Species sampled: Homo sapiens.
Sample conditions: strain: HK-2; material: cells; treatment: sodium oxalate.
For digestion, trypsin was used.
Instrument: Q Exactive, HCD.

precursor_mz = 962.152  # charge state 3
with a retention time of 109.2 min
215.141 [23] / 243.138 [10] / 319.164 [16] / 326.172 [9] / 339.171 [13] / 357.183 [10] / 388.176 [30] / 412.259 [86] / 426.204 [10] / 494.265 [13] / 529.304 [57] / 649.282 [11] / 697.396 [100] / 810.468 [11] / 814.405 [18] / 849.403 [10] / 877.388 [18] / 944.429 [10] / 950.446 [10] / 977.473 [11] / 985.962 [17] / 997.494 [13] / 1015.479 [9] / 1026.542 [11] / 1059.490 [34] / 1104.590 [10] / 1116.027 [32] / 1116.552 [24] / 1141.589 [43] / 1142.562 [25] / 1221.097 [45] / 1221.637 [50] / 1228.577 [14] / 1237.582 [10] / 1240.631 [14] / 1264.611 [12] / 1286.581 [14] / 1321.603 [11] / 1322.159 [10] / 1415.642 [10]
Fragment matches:
412.26 → y(4)
997.49 → y(10)
1286.58 → y(13) +SSD
1415.64 → y(14) +E
950.45 → y(18)²⁺
985.96 → y(19)²⁺ +A
1059.49 → y(20)²⁺ +F
1116.03 → y(21)²⁺ +L
1221.10 → y(23)²⁺ +PI
1264.61 → y(24)²⁺ +S
243.14 → b(2) +EL
357.18 → b(3) +N
339.17 → b(3)-H2O
426.20 → b(4)-H2O
1228.58 → b(23)-NH3²⁺
215.14 → a(2)
Call: ELNSPILFAFSHLESSDGEAGRDPPAK - very likely, 90%
Molecular formula: C127H194N34O43
Calculated mass: 2883.4039 Da
Backbone bonds with an ion: 11 of 26
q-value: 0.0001
Protein: Adhesion G protein-coupled receptor E5 (ADGRE5, P48960)
Protein's organism: Homo sapiens
Order not fixed by the main ion series: E1-L2, P5-I6, F10-L13, S15-D17, G18-D23, P24-K27